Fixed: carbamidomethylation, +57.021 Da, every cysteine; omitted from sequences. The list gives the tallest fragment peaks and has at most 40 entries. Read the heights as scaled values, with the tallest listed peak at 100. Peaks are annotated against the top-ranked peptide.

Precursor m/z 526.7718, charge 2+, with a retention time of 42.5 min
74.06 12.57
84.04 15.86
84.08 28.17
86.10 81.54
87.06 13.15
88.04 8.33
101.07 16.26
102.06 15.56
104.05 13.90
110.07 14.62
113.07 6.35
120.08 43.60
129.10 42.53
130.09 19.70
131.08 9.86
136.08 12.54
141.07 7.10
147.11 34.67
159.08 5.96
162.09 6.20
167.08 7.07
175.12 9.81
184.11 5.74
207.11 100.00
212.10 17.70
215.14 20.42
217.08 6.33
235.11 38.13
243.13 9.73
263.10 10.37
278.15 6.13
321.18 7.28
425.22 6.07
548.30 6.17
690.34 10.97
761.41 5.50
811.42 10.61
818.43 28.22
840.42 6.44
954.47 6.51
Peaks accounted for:
- 147.11: y1
- 321.18: y3
- 548.30: y5
- 761.41: y8
- 818.43: y9
- 235.11: b2
- 129.10: y1-H2O
- 130.09: y1-NH3
- 207.11: a2
- 84.08: immonium K-NH3
- 86.10: immonium L/I
- 87.06: immonium N
- 120.08: immonium F
Likeliest peptide: SFGGGVNLSSK
P(correct): 0.99
Formula: C45H73N13O16
Precursor error: -0.7 ppm
Intensity explained: 62%
Source protein: Mitochondrial-processing peptidase subunit beta (PMPCB, A0A671YKV3)
Measured neutral mass: 1051.529 Da
Order not shown by the fragments: S1-F2, G4-V6, N7-L8

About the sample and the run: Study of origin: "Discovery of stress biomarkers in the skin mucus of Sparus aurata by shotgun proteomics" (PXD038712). The sample was obtained from Sparus aurata. The enzyme used for digestion was trypsin. What were the spectra measured on? Q Exactive.